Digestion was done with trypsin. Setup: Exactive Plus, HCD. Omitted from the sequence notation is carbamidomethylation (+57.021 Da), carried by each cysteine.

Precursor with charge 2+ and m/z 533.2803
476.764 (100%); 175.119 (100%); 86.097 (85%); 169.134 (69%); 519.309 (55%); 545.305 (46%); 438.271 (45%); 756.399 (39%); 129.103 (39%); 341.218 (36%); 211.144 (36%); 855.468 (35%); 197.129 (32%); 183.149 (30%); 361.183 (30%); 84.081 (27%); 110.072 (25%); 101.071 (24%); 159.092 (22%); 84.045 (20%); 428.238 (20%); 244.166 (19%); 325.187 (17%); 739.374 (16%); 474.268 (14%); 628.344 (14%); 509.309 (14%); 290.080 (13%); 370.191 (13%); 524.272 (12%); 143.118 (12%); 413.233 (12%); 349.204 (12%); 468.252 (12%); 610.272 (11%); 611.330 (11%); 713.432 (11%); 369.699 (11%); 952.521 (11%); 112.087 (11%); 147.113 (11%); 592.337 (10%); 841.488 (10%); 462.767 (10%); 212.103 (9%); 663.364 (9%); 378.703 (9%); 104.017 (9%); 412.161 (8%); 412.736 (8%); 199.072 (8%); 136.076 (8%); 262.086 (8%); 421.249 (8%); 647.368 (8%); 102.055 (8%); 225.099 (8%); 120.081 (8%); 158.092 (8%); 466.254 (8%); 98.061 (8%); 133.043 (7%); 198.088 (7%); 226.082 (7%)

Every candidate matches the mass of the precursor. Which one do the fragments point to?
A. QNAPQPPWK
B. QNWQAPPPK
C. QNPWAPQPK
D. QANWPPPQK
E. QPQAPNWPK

B

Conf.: 90%
Peak annotations: 147.11 (y1+), 244.17 (y2+), 341.22 (y3+), 438.27 (y4+), 509.31 (y5+), 129.10 (y1-H2O+), 421.25 (y4-NH3+), 225.10 (b2-H2O+), 226.08 (b2-NH3+), 412.16 (b3-NH3+), 610.27 (b5-H2O+), 101.07 (a1+), 524.27 (precursor-H2O++), 84.05 (immonium Q-NH3), 84.08 (immonium K-NH3), 159.09 (immonium W)